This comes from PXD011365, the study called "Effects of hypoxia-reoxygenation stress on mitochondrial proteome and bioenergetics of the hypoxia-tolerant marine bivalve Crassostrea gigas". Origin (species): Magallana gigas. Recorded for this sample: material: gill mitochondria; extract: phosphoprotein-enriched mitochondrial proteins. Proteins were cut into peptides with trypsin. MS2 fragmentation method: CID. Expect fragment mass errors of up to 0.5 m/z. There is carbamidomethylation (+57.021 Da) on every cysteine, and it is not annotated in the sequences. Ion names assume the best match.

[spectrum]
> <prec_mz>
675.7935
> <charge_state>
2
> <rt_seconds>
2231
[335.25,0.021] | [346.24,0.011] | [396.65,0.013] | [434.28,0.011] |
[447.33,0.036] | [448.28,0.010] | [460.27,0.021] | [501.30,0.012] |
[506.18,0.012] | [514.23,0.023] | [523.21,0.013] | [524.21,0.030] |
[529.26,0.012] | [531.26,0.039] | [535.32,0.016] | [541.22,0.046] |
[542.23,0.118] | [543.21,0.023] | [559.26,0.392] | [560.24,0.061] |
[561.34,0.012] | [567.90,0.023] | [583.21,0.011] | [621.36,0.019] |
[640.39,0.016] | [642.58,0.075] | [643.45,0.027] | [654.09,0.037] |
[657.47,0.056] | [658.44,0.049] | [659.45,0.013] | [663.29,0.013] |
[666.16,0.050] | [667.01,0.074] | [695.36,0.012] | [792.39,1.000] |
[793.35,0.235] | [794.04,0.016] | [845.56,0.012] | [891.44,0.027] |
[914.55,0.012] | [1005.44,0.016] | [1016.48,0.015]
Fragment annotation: 335.25 (y2 +CR), 434.28 (y3 +V), 535.32 (y4 +T), 792.39 (y6 +PC), 891.44 (y7 +V), 567.90 (y9++ +EN), 460.27 (b4), 559.26 (b5 +V), 1016.48 (b9), 541.22 (b5-H2O), 542.23 (b5-NH3), 531.26 (a5), 667.01 (precursor-H2O++), 543.21 (b5-NH3 isotope), 560.24 (b5 isotope), 793.35 (y6 isotope)
Sequence: TDENVPCTVCR
Certainty: near certain
Modifications: only the fixed ones | Mass error: +1.5 ppm | Explained intensity: 78% | Cleavages seen: 6 of 10 | Taxon: Magallana gigas | Observed mass: 1349.572 Da | Order taken from the database: T1-D2, E3-N4, P6-C7, C10-R11